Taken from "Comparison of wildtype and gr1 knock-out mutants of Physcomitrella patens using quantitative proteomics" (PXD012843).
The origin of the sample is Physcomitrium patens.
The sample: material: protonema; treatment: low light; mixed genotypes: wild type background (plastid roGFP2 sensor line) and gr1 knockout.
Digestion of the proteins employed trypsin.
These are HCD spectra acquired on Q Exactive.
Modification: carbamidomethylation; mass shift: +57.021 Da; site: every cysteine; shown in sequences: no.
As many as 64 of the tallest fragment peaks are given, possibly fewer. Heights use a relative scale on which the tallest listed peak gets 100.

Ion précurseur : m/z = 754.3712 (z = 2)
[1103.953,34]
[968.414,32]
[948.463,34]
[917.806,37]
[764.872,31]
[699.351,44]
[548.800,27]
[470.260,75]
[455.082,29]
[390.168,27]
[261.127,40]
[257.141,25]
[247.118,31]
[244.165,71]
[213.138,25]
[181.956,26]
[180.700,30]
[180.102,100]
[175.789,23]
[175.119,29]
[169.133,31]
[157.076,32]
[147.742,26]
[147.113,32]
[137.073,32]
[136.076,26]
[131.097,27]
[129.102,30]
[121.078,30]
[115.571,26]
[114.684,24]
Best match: LM(+15.99)EAVDSYIPEPK
Estimated confidence: high
Precursor error: +0.2 ppm; Explained intensity: 31%; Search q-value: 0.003; Precursor neutral mass: 1506.728 Da
Peak assignments:
ion	m/z
y1-H2O	129.102
Imm-Y	136.076
y1	147.113
y2	244.165
b2	261.127
b3	390.168
y4	470.260
y8	948.463